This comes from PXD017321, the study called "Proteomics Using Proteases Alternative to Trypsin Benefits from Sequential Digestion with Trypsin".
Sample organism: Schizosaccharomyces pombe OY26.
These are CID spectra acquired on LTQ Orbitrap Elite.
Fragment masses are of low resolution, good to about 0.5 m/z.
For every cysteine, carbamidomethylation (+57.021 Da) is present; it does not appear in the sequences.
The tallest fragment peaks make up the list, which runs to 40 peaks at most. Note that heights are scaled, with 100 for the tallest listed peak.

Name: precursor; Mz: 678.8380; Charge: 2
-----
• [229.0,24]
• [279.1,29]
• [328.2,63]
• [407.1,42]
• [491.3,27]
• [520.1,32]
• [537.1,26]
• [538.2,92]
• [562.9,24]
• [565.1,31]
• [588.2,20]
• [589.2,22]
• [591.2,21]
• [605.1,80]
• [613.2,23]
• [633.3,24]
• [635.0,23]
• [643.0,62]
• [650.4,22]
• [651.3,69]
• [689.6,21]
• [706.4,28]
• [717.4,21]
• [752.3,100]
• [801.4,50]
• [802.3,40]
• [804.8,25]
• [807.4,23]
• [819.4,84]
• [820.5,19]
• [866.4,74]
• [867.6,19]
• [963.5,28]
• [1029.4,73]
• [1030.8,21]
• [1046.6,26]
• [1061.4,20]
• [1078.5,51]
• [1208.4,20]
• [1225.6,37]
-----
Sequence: DLVYNTIGSDFL
Chance of being right: 99%
Modified residues: none
Formula: C62H93N13O21
Matched intensity: 61%
Cleavages seen: 9 of 11
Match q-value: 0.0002
Protein: Dynamin-related protein dnm1 (dnm1, Q09748)
Species: Schizosaccharomyces pombe
Identified fragments:
752.3 → y7
538.2 → y5
819.4 → b7
866.4 → y8
1029.4 → y9
651.3 → y6
328.2 → b3
1078.5 → b10
801.4 → b7-H2O
1225.6 → b11
279.1 → y2
963.5 → b9
706.4 → b6
491.3 → b4
229.0 → b2
633.3 → y6-H2O
1061.4 → b10-NH3
588.2 → b5-NH3
867.6 → y8 iso1
820.5 → b7 iso1